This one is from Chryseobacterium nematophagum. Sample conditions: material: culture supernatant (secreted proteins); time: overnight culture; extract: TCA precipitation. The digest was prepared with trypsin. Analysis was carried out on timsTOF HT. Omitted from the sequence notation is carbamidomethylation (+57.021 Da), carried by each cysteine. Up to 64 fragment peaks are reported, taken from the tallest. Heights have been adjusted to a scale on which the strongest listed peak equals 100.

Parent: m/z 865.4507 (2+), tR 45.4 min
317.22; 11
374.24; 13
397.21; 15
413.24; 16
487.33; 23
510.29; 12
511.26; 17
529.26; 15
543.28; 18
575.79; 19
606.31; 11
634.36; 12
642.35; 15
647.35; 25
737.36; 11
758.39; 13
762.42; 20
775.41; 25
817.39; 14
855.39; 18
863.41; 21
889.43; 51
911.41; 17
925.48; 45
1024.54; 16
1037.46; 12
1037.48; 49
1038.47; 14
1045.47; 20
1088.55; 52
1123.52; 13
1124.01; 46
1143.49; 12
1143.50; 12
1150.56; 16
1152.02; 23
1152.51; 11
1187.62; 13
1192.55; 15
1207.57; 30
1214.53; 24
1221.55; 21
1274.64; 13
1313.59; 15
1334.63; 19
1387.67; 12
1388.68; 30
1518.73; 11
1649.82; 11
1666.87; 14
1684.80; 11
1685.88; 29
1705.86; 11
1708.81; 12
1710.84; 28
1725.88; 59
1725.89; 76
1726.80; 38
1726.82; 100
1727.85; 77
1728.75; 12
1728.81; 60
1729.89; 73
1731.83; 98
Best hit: LDINSVYYQM[Oxidation]GIGLK
Assignment confidence: secure, 99%
PTMs: oxidation on M10
Chemical formula: C78H124N18O24S
Monoisotopic mass: 1728.8757 Da
Share of listed intensity explained: 21%
Bonds covered: 9 of 14
Fragment annotation:
317.22; 11 "y3"
374.24; 13 "?"
397.21; 15 "?"
413.24; 16 "?"
487.33; 23 "y5"
510.29; 12 "?"
511.26; 17 "?"
529.26; 15 "?"
543.28; 18 "b5"
575.79; 19 "?"
606.31; 11 "?"
634.36; 12 "y6"
642.35; 15 "b6"
647.35; 25 "?"
737.36; 11 "?"
758.39; 13 "?"
762.42; 20 "y7"
775.41; 25 "?"
817.39; 14 "?"
855.39; 18 "?"
863.41; 21 "?"
889.43; 51 "?"
911.41; 17 "?"
925.48; 45 "y8"
1024.54; 16 "y9-64"
1037.46; 12 "?"
1037.48; 49 "?"
1038.47; 14 "?"
1045.47; 20 "?"
1088.55; 52 "y9"
1123.52; 13 "?"
1124.01; 46 "?"
1143.49; 12 "?"
1143.50; 12 "?"
1150.56; 16 "?"
1152.02; 23 "?"
1152.51; 11 "?"
1187.62; 13 "y10"
1192.55; 15 "?"
1207.57; 30 "?"
1214.53; 24 "?"
1221.55; 21 "?"
1274.64; 13 "y11"
1313.59; 15 "?"
1334.63; 19 "?"
1387.67; 12 "?"
1388.68; 30 "y12"
1518.73; 11 "?"
1649.82; 11 "?"
1666.87; 14 "?"
1684.80; 11 "?"
1685.88; 29 "?"
1705.86; 11 "?"
1708.81; 12 "?"
1710.84; 28 "?"
1725.88; 59 "?"
1725.89; 76 "?"
1726.80; 38 "?"
1726.82; 100 "?"
1727.85; 77 "?"
1728.75; 12 "?"
1728.81; 60 "?"
1729.89; 73 "precursor"
1731.83; 98 "?"